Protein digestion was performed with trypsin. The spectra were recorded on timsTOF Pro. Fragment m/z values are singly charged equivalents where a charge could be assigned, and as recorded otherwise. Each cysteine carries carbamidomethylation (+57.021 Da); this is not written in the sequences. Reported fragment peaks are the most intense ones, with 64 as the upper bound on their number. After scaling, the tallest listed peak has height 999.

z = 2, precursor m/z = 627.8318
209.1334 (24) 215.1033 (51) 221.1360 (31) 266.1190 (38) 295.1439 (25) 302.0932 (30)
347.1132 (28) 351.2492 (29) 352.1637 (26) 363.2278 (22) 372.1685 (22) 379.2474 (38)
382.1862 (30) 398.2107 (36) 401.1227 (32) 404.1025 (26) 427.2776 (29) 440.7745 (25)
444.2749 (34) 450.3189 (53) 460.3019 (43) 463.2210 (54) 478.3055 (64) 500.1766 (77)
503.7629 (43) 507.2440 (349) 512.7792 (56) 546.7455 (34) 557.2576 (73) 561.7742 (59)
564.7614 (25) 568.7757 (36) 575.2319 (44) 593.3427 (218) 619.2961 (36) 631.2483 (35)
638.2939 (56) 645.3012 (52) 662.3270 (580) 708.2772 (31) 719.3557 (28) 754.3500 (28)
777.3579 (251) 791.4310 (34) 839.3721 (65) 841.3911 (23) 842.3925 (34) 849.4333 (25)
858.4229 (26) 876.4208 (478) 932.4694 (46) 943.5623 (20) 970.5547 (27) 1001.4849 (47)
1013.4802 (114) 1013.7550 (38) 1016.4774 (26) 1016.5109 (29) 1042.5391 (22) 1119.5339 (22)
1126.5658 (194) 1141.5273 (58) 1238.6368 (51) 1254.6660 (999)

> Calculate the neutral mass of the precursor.
Neutral mass = 2 × (m/z − 1.00728) = 1253.649 Da.

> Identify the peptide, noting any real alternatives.
KLHVDPENFR (prob. 99%)

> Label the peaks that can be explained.
662.3270	y5
777.3579	y6
876.4208	y7
1013.4802	y8
507.2440	y8++
1126.5658	y9
379.2474	b3
593.3427	b5
645.3012	y5-NH3
460.3019	b4-H2O
351.2492	a3
1254.6660	prec
215.1033	VD internal
352.1637	HVD internal

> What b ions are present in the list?
b3 and b5.

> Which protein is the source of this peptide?
Hemoglobin subunit delta (HBD, P02042), residues 96 to 105 (other genes whose proteins hold it: 2).

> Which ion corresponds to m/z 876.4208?
The peak at m/z 876.4208 is the ion y7, which here means the last 7 residues (VDPENFR), charge 1+.